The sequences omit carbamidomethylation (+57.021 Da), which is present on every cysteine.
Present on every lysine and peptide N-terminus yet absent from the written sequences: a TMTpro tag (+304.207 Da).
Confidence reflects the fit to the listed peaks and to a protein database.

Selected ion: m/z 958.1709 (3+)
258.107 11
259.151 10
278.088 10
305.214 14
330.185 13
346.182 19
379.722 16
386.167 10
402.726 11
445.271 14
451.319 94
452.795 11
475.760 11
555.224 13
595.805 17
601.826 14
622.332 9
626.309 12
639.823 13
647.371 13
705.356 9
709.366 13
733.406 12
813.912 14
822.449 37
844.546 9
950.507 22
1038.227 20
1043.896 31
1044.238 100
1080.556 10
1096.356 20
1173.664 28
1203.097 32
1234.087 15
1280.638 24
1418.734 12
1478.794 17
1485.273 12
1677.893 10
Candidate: ETSSLQEQADILYMLYTMK
Probability correct: 0.90
Theoretical neutral mass: 2871.4895 Da
Precursor error: +0.5 ppm
Intensity explained: 26%
Bond coverage: 5 of 18
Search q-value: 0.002
Fragment ions: y1 at 451.319; b5 at 822.449; b6 at 950.507; intact tag at 305.214; b4 at 709.366; QEQ internal at 386.167; b3 at 622.332

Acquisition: Sample species: Homo sapiens. Digestion: trypsin. The mass spectrometer used was Orbitrap Astral, with HCD as the fragmentation method.